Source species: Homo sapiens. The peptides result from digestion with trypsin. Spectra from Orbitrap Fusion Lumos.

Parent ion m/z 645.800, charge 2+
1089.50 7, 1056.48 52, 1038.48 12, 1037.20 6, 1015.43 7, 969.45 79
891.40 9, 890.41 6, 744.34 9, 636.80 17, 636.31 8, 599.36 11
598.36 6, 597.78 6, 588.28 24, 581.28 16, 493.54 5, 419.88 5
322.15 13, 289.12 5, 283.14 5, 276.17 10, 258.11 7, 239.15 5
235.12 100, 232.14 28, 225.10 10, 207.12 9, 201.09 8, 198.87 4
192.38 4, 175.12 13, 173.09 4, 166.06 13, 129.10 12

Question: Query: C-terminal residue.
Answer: Arginine, written R.

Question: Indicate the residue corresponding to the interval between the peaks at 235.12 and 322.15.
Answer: They sit 87.03 apart, and that matches serine (S) (residue mass 87.03).

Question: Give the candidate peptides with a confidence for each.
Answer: PHSPQYPHDGR
Posterior probability: 0.99

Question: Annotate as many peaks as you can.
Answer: 175.12 -> y1+; 207.12 -> a2+; 225.10 -> int. HS; 232.14 -> y2+; 235.12 -> b2+; 322.15 -> b3+; 581.28 -> y5+; 636.80 -> precursor-H2O++; 744.34 -> y6+; 969.45 -> y8+; 1038.48 -> y9-H2O+; 1056.48 -> y9+

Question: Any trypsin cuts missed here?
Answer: Count: 0.

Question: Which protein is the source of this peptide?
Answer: 5,6-dihydroxyindole-2-carboxylic acid oxidase (TYRP1, P17643), residues 74 to 84.

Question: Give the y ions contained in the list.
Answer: y1, y2, y5, y6, y8 and y9.

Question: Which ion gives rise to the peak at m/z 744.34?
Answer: The peak at m/z 744.34 is assigned to y6+, which represents the last 6 residues (YPHDGR), charge 1+.